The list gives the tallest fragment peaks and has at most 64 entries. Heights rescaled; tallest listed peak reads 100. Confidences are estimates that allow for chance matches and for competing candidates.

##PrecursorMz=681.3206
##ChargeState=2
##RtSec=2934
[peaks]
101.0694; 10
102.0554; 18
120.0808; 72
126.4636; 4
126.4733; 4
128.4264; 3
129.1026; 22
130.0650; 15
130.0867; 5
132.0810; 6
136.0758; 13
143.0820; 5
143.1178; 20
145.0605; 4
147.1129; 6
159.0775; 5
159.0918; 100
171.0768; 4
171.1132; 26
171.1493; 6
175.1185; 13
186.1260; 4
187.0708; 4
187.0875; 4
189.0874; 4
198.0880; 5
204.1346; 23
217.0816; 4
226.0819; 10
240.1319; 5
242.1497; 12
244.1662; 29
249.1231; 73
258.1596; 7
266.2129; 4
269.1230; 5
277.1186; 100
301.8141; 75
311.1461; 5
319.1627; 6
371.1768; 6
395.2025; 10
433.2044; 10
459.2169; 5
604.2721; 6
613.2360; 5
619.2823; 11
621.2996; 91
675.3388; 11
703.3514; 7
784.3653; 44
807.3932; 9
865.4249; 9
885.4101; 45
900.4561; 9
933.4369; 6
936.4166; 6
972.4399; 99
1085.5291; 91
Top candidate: FELSTYPEGYR
Certainty: 99%
Also possible: none close
Modifications: none
Formula: C63H88N14O20
Precursor mass error: -2.4 ppm
Explained intensity: 57%
Taxon: Sordaria macrospora
Neutral mass: 1360.627 Da
Fragment ions:
imm E 102.0554
imm F 120.0808
imm Y 136.0758
internal EG-CO 159.0775
internal ST-H2O 171.0768
y1 175.1185
internal EG 187.0708
internal ST 189.0874
a2 249.1231
b2 277.1186
y3 395.2025
b4-H2O 459.2169
y5-NH3 604.2721
y5 621.2996
y6 784.3653
y7 885.4101
y8 972.4399
y9 1085.5291

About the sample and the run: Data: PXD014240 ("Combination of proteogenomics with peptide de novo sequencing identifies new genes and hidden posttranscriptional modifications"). Sampled organism(s): Sordaria macrospora. Conditions of this sample: strain: R19027 (wild type); genotype: wild type; genome: PRJNA391581; material: mycelium; time: 7 days; medium: BMM liquid medium; method: trypsin digestion, pH 8. Protein cleavage by trypsin.